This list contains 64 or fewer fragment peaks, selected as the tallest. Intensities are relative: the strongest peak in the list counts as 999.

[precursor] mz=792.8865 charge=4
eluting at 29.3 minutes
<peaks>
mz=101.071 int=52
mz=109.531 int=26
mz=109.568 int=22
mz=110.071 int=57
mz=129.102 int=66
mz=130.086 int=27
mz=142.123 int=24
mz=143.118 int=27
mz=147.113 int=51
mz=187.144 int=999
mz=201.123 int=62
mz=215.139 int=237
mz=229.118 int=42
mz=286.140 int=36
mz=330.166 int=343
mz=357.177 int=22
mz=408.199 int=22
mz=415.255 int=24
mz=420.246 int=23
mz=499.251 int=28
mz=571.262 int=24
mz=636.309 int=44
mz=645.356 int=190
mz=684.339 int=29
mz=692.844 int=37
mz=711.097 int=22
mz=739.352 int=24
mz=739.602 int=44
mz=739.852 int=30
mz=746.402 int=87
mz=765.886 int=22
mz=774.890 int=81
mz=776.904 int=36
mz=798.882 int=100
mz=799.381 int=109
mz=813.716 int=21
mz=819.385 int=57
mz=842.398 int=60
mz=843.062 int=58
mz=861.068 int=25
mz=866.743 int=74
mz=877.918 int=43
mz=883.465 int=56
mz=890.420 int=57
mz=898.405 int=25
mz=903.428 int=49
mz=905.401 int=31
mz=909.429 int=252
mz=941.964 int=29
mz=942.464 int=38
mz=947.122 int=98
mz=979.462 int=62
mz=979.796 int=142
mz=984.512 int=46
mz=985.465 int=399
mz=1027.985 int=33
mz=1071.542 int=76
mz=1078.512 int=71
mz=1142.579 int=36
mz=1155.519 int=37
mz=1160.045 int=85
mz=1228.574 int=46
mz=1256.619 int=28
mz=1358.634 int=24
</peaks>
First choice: TIDLGAAAHYTGDKASPDQNASTHTPQSSVK, probability 0.99
Mods: none
Molecular formula: C133H210N40O50
Precursor error: +1.6 ppm
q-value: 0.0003
Measured neutral mass: 3167.517 Da
Order not fixed by the main ion series: T1-I2, G12-D13, P17-D18, P26-Q27, S28-V30
Fragment ions: 101.071 is immonium Q | 110.071 is immonium H | 129.102 is y1-H2O | 130.086 is y1-NH3 | 147.113 is y1 | 187.144 is a2 | 201.123 is internal ID-CO | 215.139 is b2 | 229.118 is internal ID | 286.140 is internal DLG | 330.166 is b3 | 357.177 is internal DLGA | 420.246 is y4 | 499.251 is internal PQSSV | 645.356 is y6 | 692.844 is y13^2 | 739.352 is y29^4 | 739.602 is y29^4 isotope | 739.852 is y29^4 2nd isotope | 746.402 is y7 | 798.882 is y15^2 | 799.381 is y15^2 isotope | 819.385 is y23^3 | 842.398 is y16^2 | 843.062 is y24^3 | 866.743 is y25^3 | 877.918 is y17^2 | 883.465 is y8 | 890.420 is y26^3 | 909.429 is y27^3 | 941.964 is y18^2 | 942.464 is y18^2 isotope | 947.122 is y28^3 | 984.512 is y9 | 985.465 is y29^3 | 1027.985 is y20^2 | 1071.542 is y10 | 1078.512 is y21^2 | 1142.579 is y11 | 1160.045 is y22^2 | 1228.574 is y23^2 | 1256.619 is y12

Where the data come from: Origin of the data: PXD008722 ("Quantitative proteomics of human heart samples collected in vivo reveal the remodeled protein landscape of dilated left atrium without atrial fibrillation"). Source species: Homo sapiens. Digestion enzyme: trypsin. Fragment spectra were generated by HCD and measured on Q Exactive.